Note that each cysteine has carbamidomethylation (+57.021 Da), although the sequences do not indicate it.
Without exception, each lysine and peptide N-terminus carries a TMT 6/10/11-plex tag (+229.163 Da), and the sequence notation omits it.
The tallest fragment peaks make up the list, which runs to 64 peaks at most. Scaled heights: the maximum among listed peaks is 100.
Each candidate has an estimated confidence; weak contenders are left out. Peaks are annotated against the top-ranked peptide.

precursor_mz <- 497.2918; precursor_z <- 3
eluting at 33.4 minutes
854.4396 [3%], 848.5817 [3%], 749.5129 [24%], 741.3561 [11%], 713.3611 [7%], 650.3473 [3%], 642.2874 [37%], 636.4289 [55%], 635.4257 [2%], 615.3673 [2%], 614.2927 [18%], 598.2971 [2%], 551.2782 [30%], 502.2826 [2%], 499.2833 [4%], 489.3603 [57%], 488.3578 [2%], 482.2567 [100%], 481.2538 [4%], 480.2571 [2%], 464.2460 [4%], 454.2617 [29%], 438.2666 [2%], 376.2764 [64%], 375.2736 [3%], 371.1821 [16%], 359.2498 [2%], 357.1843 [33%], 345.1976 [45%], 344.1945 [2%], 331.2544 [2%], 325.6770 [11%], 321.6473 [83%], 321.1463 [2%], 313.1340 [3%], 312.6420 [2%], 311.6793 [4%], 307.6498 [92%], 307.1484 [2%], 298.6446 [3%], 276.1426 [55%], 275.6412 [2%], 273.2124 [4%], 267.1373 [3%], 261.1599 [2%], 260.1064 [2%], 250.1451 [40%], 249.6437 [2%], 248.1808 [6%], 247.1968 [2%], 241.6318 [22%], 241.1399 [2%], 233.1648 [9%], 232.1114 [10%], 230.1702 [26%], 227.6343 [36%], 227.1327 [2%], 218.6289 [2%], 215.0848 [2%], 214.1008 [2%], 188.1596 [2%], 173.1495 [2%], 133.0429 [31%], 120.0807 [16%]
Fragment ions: 376.2764: y1 +K; 489.3603: y2 +L; 636.4289: y3 +F; 749.5129: y4 +L; 848.5817: y5 +V; 345.1976: b1 +D; 482.2567: b2 +H; 241.6318: b2^2; 642.2874: b3 +C; 321.6473: b3^2; 741.3561: b4 +V; 371.1821: b4^2; 854.4396: b5 +L; 359.2498: y1-17; 464.2460: b2-18; 312.6420: b3-18^2; 454.2617: a2; 614.2927: a3; 713.3611: a4; 232.1114: internal-CV-28; 233.1648: internal-LF-28; 260.1064: internal-CV; 261.1599: internal-LF; 120.0807: Imm-F; 133.0429: Imm-C(cam); 230.1702: tag ion
Peptide call: DHCVLFLK
Probability correct: 0.99
Other possibilities: n/a
Mods: only the fixed ones
Theoretical neutral mass: 1488.8529 Da
Precursor mass error: +0.5 ppm
Intensity explained: 64%
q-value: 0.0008
Protein match: Prolyl endopeptidase-like (Prepl, Q5HZA6)

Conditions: Source species: Rattus norvegicus. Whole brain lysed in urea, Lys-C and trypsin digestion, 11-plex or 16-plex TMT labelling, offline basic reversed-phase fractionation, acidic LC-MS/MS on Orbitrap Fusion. The proteins underwent trypsin digestion. Which instrument and fragmentation? Orbitrap Fusion and HCD.